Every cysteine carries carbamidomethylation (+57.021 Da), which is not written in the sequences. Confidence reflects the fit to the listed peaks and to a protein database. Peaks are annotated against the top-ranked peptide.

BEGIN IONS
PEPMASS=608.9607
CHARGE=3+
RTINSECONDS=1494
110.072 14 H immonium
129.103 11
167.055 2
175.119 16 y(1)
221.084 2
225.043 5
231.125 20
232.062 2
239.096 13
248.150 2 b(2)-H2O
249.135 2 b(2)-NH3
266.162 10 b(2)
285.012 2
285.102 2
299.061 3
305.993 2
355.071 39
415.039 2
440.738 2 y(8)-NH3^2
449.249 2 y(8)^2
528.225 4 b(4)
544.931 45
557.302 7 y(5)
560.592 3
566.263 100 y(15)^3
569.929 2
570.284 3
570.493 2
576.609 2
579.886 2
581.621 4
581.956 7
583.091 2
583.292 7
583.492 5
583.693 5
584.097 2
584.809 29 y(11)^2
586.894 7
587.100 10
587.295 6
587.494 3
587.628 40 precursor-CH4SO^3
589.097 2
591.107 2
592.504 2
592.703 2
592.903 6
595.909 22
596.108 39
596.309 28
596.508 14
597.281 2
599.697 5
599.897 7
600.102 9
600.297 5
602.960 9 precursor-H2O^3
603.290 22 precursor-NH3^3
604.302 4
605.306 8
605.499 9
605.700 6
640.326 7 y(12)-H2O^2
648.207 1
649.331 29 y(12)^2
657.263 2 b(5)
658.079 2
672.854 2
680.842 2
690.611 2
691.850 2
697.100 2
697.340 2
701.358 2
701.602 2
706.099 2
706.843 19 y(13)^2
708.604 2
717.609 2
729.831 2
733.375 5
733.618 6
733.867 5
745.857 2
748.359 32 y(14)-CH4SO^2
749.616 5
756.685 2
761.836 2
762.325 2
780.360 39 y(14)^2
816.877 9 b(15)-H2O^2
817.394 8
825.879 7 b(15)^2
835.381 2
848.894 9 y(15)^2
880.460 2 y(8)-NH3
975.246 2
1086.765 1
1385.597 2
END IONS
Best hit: KHM[+15.9949]DEPSSPSRPGLDR
Certainty: 0.99
PTMs: oxidation on M3; Chemical formula: C74H121N25O27S; Cleavages seen: 8 of 15; From protein: Membrane-anchored junction protein (MAJIN, Q3KP22); Protein positions: 65-80; Observed mass: 1823.860 Da; Residues whose order the peaks leave open: P6-S8, P9-R11, P12-D15

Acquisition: Derived from Homo sapiens. Peptides were generated by digestion with trypsin. Dissociation method: HCD.